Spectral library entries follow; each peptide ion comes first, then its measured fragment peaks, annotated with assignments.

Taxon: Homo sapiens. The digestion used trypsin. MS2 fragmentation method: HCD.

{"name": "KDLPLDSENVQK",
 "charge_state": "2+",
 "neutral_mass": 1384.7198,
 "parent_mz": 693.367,
 "MZ": [129.102, 130.086, 147.113, 183.149, 226.119, 227.102, 240.134, 244.129, 244.165, 257.161, 258.144, 275.171, 326.171, 329.218, 339.201, 357.213, 488.283, 515.265, 571.808, 578.837, 656.293, 660.356, 676.345, 682.381, 684.363, 684.860, 688.351, 704.359, 755.357, 819.387, 883.418, 898.446, 932.469, 1012.499, 1029.521, 1111.563, 1142.601, 1239.635, 1240.615, 1257.631],
 "h": [47, 7, 16, 6, 17, 10, 6, 25, 22, 8, 15, 11, 5, 7, 17, 58, 8, 14, 10, 20, 7, 6, 6, 14, 6, 12, 7, 20, 14, 17, 6, 7, 12, 21, 100, 12, 16, 7, 7, 18],
 "label": ["y1-H2O", "y1-NH3", "y1", "", "b2-H2O", "b2-NH3", "", "b2", "", "y2-H2O", "y2-NH3", "y2", "internal-DLP", "a3", "b3-H2O", "b3", "y4", "y9++", "y10++", "", "internal-PLDSEN", "", "", "b6", "p-H2O++", "p-NH3++", "", "y6", "", "y7", "", "b8", "y8", "b9", "y9", "b10", "y10", "", "y11-NH3", "y11"]}
Probability: 0.99

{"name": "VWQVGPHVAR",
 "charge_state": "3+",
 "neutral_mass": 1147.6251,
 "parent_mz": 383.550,
 "MZ": [127.088, 132.082, 159.093, 169.135, 170.061, 175.121, 182.130, 183.114, 186.125, 187.088, 197.094, 197.130, 200.141, 204.115, 214.120, 241.647, 246.158, 258.162, 286.157, 290.174, 298.121, 315.147, 318.685, 345.227, 368.220, 418.247, 423.244, 423.738, 482.287, 508.266, 516.777, 525.290, 526.275, 579.341, 613.346, 636.362, 639.362, 735.431, 738.432, 835.486],
 "h": [49, 13, 44, 26, 21, 16, 15, 14, 12, 21, 9, 21, 15, 10, 43, 12, 20, 32, 14, 17, 16, 24, 31, 23, 26, 25, 55, 100, 16, 10, 23, 12, 25, 20, 9, 82, 40, 51, 11, 10],
 "label": ["", "", "imm W", "", "", "y1", "", "", "", "", "", "", "", "", "", "y4++", "y2", "a2", "b2", "y5++", "", "internal-WQ", "y6++", "y3", "y7++", "", "", "y8-NH3++", "y4", "", "y9-NH3++", "y9++", "", "y5", "", "y6", "", "y7", "", ""]}
Probability: 0.99

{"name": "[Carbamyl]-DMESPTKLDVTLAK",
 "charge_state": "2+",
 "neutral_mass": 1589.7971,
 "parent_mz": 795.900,
 "MZ": [110.071, 120.080, 129.102, 130.086, 136.076, 147.113, 175.119, 199.180, 201.122, 207.076, 218.150, 219.079, 226.154, 227.175, 244.165, 247.075, 261.090, 290.079, 315.202, 327.133, 327.201, 331.234, 370.139, 376.119, 419.122, 432.283, 483.224, 506.155, 531.352, 543.335, 586.852, 591.351, 626.496, 642.350, 759.463, 824.460, 850.500, 945.435, 1085.650, 1172.677],
 "h": [22, 18, 95, 30, 53, 59, 8, 12, 7, 26, 47, 10, 20, 11, 68, 7, 11, 28, 33, 8, 22, 18, 100, 6, 28, 11, 48, 7, 10, 21, 21, 8, 6, 12, 11, 8, 6, 6, 23, 9],
 "label": ["", "", "y1-H2O", "y1-NH3", "", "y1", "", "", "y2-NH3", "", "y2", "", "", "", "", "", "", "b2", "", "", "internal-PTK", "y3", "", "", "b3", "y4", "", "b4", "y5", "y10++", "y11++", "", "", "", "y7", "", "", "b8", "y10", "y11"]}
Probability: 0.90